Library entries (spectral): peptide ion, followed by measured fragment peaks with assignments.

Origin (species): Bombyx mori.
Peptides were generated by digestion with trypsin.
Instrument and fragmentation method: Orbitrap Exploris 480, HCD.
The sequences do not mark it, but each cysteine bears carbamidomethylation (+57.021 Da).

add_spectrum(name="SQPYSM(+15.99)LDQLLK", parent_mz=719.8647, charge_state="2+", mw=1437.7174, msms=[(159.092,8.2),(164.035,15.0),(166.086,4.5),(171.077,6.4),(173.129,5.2),(175.119,25.5),(178.087,8.0),(181.061,56.3),(183.149,6.8),(185.165,4.2),(188.104,11.4,"a2"),(195.089,6.6),(198.088,5.5,"b2-18"),(199.072,17.6,"b2-17"),(199.181,8.1),(200.140,4.7),(201.124,5.9),(211.145,4.3),(216.098,100.0,"b2"),(218.151,5.5),(223.108,14.5),(226.119,10.9),(233.129,85.3),(235.076,4.8),(242.151,5.0),(244.095,4.5),(251.102,7.3),(260.197,22.3,"y2"),(261.124,31.6),(283.143,7.1),(289.163,19.6),(291.171,15.6),(319.168,4.4),(324.129,4.6),(327.168,4.4),(348.156,14.7,"int(PYS)"),(357.180,6.9,"int(LDQ)"),(373.281,7.0,"y3"),(462.258,5.7),(470.265,4.2,"int(LDQL)"),(484.316,7.5,"y4-17"),(495.190,8.1,"int(PYSM(+15.99))"),(501.342,17.5,"y4"),(550.298,5.9),(561.339,6.4),(575.334,4.3),(579.297,10.5),(580.324,12.8,"y10-64(2+)"),(590.303,4.3),(603.317,8.5,"y10-18(2+)"),(607.813,7.2),(608.278,8.3,"int(PYSM(+15.99)L)"),(612.323,60.2,"y10(2+)"),(616.370,14.4,"y5"),(652.417,5.1),(659.304,6.5),(663.388,4.4),(676.357,8.1,"y11(2+)"),(703.287,4.5),(704.324,5.8),(705.311,5.3),(711.889,5.7),(723.301,15.4,"int(PYSM(+15.99)LD)"),(729.455,14.9,"y6"),(767.446,8.5),(772.343,4.6),(787.354,7.0),(789.450,7.0),(792.426,7.5),(812.496,7.7),(851.357,14.6),(867.408,5.0),(876.493,10.5,"y7"),(880.534,5.8),(891.496,13.8),(899.522,40.0,"y8-64"),(901.481,8.7),(904.482,7.6),(936.450,5.2),(946.443,5.7),(963.520,57.7,"y8"),(964.510,35.3),(965.482,13.2),(967.565,16.5),(995.472,4.5),(1013.529,5.6),(1020.538,20.2),(1033.515,7.2),(1062.588,20.3,"y9-64"),(1077.526,7.1),(1078.566,6.5),(1096.602,11.1),(1120.553,23.2),(1126.582,25.1,"y9"),(1159.640,66.5,"y10-64"),(1197.656,11.8),(1205.610,5.0,"y10-18"),(1214.619,11.2),(1223.637,55.2,"y10"),(1283.628,5.5)])
Match confidence: 99%

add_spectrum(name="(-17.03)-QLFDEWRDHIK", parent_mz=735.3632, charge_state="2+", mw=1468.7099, msms=[(159.092,13.6,"W immonium"),(169.061,7.5),(171.112,6.3),(175.119,27.4),(183.149,12.5),(185.164,6.2),(186.090,6.9),(197.129,11.4,"a2"),(199.181,37.5),(201.124,7.3),(211.145,7.4),(213.159,5.9),(217.137,6.9),(218.060,6.7),(223.156,12.3),(226.118,6.2),(227.176,38.5),(235.109,6.6),(237.123,12.9),(240.137,7.1),(245.076,10.5),(248.161,7.1),(249.122,18.6),(251.151,15.9),(257.140,24.1),(260.197,29.1,"y2"),(263.105,14.7),(265.119,9.7),(277.118,8.4),(284.197,17.9),(285.133,23.2),(310.212,6.9),(372.187,6.4,"b3"),(391.168,7.4),(392.144,16.8,"int(FDE)"),(397.256,17.0,"y3"),(400.231,10.5),(427.740,8.2,"y6(2+)"),(441.208,6.3),(479.711,9.0),(483.251,7.8,"y7-18(2+)"),(487.219,11.9,"b4"),(492.257,15.1,"y7(2+)"),(514.274,9.1),(517.314,15.2),(567.275,9.6),(582.769,8.3),(591.771,100.0),(596.758,6.0,"b9-18(2+)"),(605.770,37.4,"b9(2+)"),(611.293,7.3),(629.303,9.0),(630.403,22.1),(643.317,11.4),(648.317,10.0),(662.302,7.5,"b10(2+)"),(668.386,7.8,"y5"),(671.310,6.7),(717.398,8.6),(724.324,7.3),(726.360,31.1,"precursor-18(2+)"),(729.467,8.3),(742.410,7.2),(743.391,7.5),(793.475,6.9),(811.354,6.7),(829.416,19.1),(830.421,22.9),(840.577,8.6),(854.468,14.2,"y6"),(856.459,9.2),(857.469,12.0),(899.499,7.7),(900.501,12.6),(914.548,17.2),(938.497,5.9),(941.442,6.5),(958.455,38.5,"b7"),(959.463,41.7,"b7 13C"),(964.498,9.1),(980.499,6.3),(983.507,7.2,"y7"),(1001.490,7.1),(1013.616,10.4),(1072.547,10.7),(1073.474,70.4,"b8"),(1098.523,12.3,"y8"),(1127.592,19.5),(1128.583,31.2),(1129.571,51.1),(1182.539,16.1,"a9"),(1183.523,6.9),(1184.738,10.0),(1192.531,12.2,"b9-18"),(1210.532,76.8,"b9"),(1223.753,19.9),(1241.666,6.5),(1242.656,25.2),(1295.619,16.7,"a10"),(1323.621,12.6,"b10")])
Match confidence: 99%